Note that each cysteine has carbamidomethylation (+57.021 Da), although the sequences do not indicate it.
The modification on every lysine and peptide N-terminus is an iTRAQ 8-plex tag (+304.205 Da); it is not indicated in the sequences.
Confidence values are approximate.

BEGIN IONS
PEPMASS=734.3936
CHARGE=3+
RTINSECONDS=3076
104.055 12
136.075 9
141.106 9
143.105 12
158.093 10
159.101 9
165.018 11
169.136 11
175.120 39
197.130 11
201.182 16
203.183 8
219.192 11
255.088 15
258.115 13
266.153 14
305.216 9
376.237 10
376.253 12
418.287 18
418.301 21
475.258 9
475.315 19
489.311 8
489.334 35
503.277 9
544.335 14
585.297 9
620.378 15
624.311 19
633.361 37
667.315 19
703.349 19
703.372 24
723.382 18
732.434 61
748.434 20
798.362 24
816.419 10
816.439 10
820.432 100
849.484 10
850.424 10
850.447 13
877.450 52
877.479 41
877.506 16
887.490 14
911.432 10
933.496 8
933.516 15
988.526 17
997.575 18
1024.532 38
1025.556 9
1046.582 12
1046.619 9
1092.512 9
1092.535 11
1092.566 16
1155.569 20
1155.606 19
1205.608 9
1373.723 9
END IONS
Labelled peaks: 175.12 = y1+, 624.31 = y6+, 723.38 = y7+, 820.43 = y8+, 933.52 = y9+, 1046.58 = y10+, 418.30 = b1+, 489.33 = b2+, 620.38 = b3+, 748.43 = b4+, 877.48 = b5+, 1024.53 = b6+, 1155.57 = b7+, 158.09 = y1-NH3+, 849.48 = a5+, 104.06 = imm. M, 305.22 = cleaved tag
Hits: {"LAMQEFMILPVGASSFR": 0.99}
Modifications: only the fixed ones | Precursor error: -4.6 ppm | Matched intensity: 38% | Measured neutral mass: 2200.159 Da | Order taken from the database: G12-F16

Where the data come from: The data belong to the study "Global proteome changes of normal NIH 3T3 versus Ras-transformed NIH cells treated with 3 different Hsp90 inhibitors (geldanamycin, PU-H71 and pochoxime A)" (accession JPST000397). This one is from Mus musculus. Sample conditions: material: cultured fibroblast cells; time: 24 h treatment; medium: DMEM with 10% fetal bovine serum; mixed in run: normal NIH-3T3 and Ras-transformed NIH-3T3 cells treated with vehicle (DMSO), geldanamycin, PU-H71 or pochoxime A. The proteins had been digested by trypsin. MS instrument: TripleTOF 5600.